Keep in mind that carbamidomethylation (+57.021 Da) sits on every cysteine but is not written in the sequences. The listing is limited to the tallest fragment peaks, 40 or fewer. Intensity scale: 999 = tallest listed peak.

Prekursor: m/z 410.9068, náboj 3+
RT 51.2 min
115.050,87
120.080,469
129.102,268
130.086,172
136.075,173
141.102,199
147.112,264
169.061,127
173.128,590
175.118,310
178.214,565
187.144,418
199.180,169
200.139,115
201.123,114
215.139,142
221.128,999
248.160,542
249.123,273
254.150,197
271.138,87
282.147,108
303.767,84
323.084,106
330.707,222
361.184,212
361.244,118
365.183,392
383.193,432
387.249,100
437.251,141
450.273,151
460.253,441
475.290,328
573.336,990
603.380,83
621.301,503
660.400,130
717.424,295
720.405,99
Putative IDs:
1. ILTGADGKNLTK | very strong, 99%
Mods: none | Molecular formula: C53H95N15O18 | Monoisotopic mass: 1229.6980 Da | Precursor error: +0.5 ppm | Explained intensity: 20% | Protein match: Kinetochore protein Nuf2 (NUF2, Q9BZD4) | Taxon: Homo sapiens
Identified fragments:
mz,ion
248.160,y2
475.290,y4
129.102,y1-18
147.112,y1
330.707,y6^2+
130.086,y1-17
199.180,a2
660.400,y6
361.244,y3
603.380,y5

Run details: The sample originates from Homo sapiens. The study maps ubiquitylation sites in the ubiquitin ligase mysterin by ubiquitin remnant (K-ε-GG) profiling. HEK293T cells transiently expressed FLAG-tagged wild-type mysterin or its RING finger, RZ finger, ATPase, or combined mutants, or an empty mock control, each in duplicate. Sample details: strain: HEK293T; material: cells; genotype: mysterin RZ finger mutant (H4509A) overexpression; extract: K-ε-GG ubiquitin remnant peptide enrichment. Proteins were cut into peptides with trypsin. These are HCD spectra acquired on Orbitrap Fusion Lumos.